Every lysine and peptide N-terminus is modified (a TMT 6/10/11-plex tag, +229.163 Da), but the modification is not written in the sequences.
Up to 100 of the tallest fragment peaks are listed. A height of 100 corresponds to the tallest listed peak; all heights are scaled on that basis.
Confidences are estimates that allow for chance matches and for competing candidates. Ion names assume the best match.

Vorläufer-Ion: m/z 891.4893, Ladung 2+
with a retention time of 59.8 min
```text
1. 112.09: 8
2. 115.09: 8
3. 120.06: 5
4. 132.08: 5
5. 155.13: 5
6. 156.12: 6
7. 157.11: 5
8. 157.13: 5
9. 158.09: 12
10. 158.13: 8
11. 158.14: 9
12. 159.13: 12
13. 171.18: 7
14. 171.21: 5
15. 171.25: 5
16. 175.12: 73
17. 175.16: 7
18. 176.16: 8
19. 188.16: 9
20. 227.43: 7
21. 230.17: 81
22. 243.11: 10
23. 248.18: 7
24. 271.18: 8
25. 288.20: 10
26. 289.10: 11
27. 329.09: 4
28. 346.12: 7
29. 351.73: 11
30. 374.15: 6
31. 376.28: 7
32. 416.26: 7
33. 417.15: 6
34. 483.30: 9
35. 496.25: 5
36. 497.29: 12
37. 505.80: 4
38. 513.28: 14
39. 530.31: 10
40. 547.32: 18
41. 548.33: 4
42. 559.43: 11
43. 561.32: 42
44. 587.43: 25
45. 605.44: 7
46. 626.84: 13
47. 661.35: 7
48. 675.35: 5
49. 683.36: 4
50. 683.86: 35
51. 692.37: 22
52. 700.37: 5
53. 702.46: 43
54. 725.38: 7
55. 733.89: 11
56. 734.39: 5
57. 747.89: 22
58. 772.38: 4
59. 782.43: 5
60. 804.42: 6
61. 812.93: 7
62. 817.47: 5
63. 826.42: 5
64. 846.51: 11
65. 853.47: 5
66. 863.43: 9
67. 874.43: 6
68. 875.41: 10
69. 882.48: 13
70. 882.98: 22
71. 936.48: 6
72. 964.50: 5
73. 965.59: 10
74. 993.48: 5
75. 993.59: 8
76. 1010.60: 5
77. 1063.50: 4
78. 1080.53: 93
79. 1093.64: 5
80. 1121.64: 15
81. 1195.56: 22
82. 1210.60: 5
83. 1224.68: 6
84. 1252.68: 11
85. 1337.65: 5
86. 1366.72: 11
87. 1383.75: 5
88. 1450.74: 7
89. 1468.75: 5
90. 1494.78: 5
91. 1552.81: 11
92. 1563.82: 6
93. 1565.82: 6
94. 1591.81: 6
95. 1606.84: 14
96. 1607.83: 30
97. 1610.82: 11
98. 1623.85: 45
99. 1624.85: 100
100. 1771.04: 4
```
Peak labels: 175.12 is y1 +R, 288.20 is y2 +L, 416.26 is y3 +Q, 530.31 is y4 +N, 661.35 is y5 +M, 936.48 is y7 +FQ, 1080.53 is y9 +SG, 1195.56 is y10 +D, 587.43 is b1 +K, 702.46 is b2 +D, 846.51 is b4 +SG, 497.29 is b5++ +F, 1121.64 is b6 +Q, 561.32 is b6++, 1252.68 is b7 +M, 626.84 is b7++, 1366.72 is b8 +N, 683.86 is b8++, 1494.78 is b9 +Q, 747.89 is b9++, 157.11 is y1-H2O, 158.09 is y1-NH3, 271.18 is y2-NH3, 513.28 is y4-NH3, 772.38 is y6-NH3, 1063.50 is y9-NH3, 675.35 is b8-NH3++, 559.43 is a1, 1093.64 is a6, 1224.68 is a7, 882.48 is p-H2O++, 882.98 is p-NH3++, 243.11 is internal NQ, 374.15 is internal QMN, 112.09 is immonium R-NH3, 230.17 is intact tag
Call: KDSGFQMNQLR - confident
Mods: only the fixed ones | Formula: C71[13C]8H130N20[15N]2O22S | Organism: Homo sapiens | Stretches of unproven order: S3-G4

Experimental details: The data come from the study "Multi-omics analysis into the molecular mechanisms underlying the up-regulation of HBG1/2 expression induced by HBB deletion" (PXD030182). Sample source (organism): Homo sapiens. Peptides were generated by digestion with trypsin. Instrument: LTQ Orbitrap; fragmentation: HCD.